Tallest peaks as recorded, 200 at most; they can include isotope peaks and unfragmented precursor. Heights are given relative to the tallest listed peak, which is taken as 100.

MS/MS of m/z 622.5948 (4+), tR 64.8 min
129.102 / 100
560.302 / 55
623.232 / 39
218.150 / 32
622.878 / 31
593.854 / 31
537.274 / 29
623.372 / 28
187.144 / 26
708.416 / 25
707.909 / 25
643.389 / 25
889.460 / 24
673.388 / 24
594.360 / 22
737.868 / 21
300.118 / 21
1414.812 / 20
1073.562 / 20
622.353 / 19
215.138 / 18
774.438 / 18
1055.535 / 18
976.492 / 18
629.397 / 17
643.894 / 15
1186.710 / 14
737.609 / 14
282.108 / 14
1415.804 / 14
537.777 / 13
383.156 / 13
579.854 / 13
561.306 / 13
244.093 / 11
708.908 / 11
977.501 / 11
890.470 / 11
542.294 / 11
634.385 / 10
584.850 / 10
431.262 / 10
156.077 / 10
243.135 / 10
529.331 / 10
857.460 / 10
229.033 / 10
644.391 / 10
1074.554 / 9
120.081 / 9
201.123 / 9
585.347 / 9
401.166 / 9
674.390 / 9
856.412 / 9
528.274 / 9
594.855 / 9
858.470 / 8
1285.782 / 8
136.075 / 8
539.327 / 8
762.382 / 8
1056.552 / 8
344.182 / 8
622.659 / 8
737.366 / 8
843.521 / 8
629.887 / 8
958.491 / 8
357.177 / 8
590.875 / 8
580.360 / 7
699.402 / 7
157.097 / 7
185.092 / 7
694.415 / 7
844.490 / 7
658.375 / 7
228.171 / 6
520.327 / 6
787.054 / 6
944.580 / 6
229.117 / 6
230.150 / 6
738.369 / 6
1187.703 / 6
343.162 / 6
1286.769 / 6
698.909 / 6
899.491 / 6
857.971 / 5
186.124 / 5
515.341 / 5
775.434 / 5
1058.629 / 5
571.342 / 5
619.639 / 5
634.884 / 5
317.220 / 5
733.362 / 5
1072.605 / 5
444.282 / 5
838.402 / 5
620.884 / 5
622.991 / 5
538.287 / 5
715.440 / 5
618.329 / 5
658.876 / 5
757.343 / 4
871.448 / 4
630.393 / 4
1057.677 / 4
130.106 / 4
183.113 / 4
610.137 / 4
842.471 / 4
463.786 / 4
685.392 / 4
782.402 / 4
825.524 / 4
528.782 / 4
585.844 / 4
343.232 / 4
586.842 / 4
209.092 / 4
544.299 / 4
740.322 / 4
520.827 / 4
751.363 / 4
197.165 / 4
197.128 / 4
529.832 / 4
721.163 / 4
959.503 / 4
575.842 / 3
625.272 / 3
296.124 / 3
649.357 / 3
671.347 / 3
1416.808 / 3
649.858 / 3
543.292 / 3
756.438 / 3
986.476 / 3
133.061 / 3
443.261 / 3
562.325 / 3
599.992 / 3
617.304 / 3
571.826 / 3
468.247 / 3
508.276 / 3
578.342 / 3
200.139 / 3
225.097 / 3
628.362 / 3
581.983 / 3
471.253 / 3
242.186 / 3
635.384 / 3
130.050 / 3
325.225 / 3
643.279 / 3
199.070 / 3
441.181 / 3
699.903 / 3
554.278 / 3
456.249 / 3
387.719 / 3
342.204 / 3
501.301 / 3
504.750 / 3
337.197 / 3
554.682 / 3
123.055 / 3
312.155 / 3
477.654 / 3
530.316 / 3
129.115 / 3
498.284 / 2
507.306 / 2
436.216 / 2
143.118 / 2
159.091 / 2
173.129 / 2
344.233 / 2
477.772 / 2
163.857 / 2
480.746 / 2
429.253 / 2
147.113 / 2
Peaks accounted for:
| m/z | ion |
|---|---|
| 218.150 | y2 |
| 317.220 | y3 |
| 431.262 | y4 |
| 560.302 | y5 |
| 673.388 | y6 |
| 337.197 | y6 2+ |
| 774.438 | y7 |
| 387.719 | y7 2+ |
| 889.460 | y8 |
| 976.492 | y9 |
| 1073.562 | y10 |
| 537.274 | y10 2+ |
| 230.150 | b2 |
| 343.232 | b3 |
| 444.282 | b4 |
| 501.301 | b5 |
| 629.397 | b6 |
| 843.521 | b8 |
| 944.580 | b9 |
| 1057.677 | b10 |
| 529.331 | b10 2+ |
| 1186.710 | b11 |
| 593.854 | b11 2+ |
| 1285.782 | b12 |
| 643.389 | b12 2+ |
| 1414.812 | b13 |
| 707.909 | b13 2+ |
| 756.438 | b14 2+ |
| 857.460 | b16 2+ |
| 200.139 | y2-H2O |
| 201.123 | y2-NH3 |
| 542.294 | y5-H2O |
| 871.448 | y8-H2O |
| 958.491 | y9-H2O |
| 1055.535 | y10-H2O |
| 528.274 | y10-H2O 2+ |
| 325.225 | b3-H2O |
| 825.524 | b8-H2O |
| 463.786 | b9-H2O 2+ |
| 520.327 | b10-H2O 2+ |
| 584.850 | b11-H2O 2+ |
| 634.385 | b12-H2O 2+ |
| 698.909 | b13-H2O 2+ |
| 699.402 | b13-NH3 2+ |
| 899.491 | b17-NH3 2+ |
| 618.329 | p-NH3 4+ |
| 157.097 | PS-CO internal |
| 185.092 | PS internal |
| 186.124 | GK internal |
| 187.144 | TL-CO internal |
| 197.128 | TL-H2O internal |
| 215.138 | TL internal |
| 228.171 | VK internal |
| 229.117 | EV internal |
| 243.135 | LE internal |
| 244.093 | EN internal |
| 282.108 | PSD-H2O internal |
| 300.118 | PSD internal |
| 342.204 | LEV internal |
| 343.162 | ENV internal |
| 344.182 | TLE internal |
| 357.177 | IEN internal |
| 401.166 | PSDT internal |
| 456.249 | IENV internal |
| 471.253 | ENVK internal |
| 520.827 | b10-H2O 2+ iso1 |
| 529.832 | b10 2+ iso1 |
| 537.777 | y10 2+ iso1 |
| 543.292 | y5-H2O iso1 |
| 561.306 | y5 iso1 |
| 585.347 | b11-H2O 2+ iso1 |
| 585.844 | b11-H2O 2+ iso2 |
| 594.360 | b11 2+ iso1 |
| 634.884 | b12-H2O 2+ iso1 |
| 635.384 | b12-H2O 2+ iso2 |
| 643.894 | b12 2+ iso1 |
| 644.391 | b12 2+ iso2 |
| 674.390 | y6 iso1 |
| 699.903 | b13-NH3 2+ iso1 |
| 708.416 | b13 2+ iso1 |
| 890.470 | y8 iso1 |
| 959.503 | y9-H2O iso1 |
| 977.501 | y9 iso1 |
| 1415.804 | b13 iso1 |
| 1416.808 | b13 iso2 |
Best match: KTLTGKTITLEVEPSDTIENVKA, very high
PTMs: none
Mass error: +0.9 ppm
Cleavages seen: 19 of 22
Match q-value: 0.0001
Residues the ladder does not order: K1-T2, T7-I8, K22-A23

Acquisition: The sample was taken from Homo sapiens. Sample details: material: frontal cortex; clinical group: Alzheimer's disease. Protease: Lys-N. The spectra come from Orbitrap Eclipse, and fragmentation was by HCD.